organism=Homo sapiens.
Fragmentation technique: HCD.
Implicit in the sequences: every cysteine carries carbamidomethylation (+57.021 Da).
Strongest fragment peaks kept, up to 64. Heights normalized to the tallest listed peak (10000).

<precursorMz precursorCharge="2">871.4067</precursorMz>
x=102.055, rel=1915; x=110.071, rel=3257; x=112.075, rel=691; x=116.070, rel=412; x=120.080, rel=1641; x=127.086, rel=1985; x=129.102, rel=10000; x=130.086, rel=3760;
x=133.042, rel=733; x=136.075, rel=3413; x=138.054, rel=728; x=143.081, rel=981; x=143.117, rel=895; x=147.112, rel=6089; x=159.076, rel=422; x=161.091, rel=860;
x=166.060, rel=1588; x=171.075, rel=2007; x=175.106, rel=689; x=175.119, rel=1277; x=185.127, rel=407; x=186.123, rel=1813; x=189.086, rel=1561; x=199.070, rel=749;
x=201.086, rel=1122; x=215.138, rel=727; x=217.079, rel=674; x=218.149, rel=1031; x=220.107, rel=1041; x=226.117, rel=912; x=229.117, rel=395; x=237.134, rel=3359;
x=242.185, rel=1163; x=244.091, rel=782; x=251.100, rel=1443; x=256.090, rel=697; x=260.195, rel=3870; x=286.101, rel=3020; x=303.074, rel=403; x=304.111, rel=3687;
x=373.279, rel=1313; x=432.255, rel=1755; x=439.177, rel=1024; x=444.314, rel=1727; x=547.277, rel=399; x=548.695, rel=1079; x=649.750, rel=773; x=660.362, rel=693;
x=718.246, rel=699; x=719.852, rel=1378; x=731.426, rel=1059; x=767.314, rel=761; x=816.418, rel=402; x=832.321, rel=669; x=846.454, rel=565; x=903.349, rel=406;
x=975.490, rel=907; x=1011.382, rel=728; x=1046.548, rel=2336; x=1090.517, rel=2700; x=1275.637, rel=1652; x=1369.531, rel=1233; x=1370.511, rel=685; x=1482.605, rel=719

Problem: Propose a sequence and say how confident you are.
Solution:
1. STDYGKDEDSAEALLK	99%

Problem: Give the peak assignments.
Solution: y1-H2O (129.102), y1 (147.112), y2 (260.195), y1-NH3 (130.086), b3 (304.111), Imm-Y (136.075), b3-H2O (286.101), y10 (1090.517), b2-H2O (171.075), Imm-E (102.055), internal GK (186.123), y4 (444.314), y12 (1275.637), b2 (189.086), y13++ (719.852), y3 (373.279), b13 (1369.531), y2-H2O (242.185), internal AE (201.086), y7 (731.426), y9 (975.490), a2 (161.091), b12++ (649.750), b7 (767.314), internal TD-H2O (199.070), b9 (1011.382), b14 (1482.605), internal TD (217.079), y8 (846.454), internal SA (159.076), internal AL (185.127)

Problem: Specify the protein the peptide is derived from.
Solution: Spectrin alpha chain, non-erythrocytic 1 (SPTAN1, Q13813), residues 915 to 930.

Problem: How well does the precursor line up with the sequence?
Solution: Calculated m/z 871.4100 implies an error of -3.8 ppm.

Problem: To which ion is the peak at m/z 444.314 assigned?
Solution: Ion y4 is the peak at m/z 444.314: the last 4 residues (ALLK), charge 1+.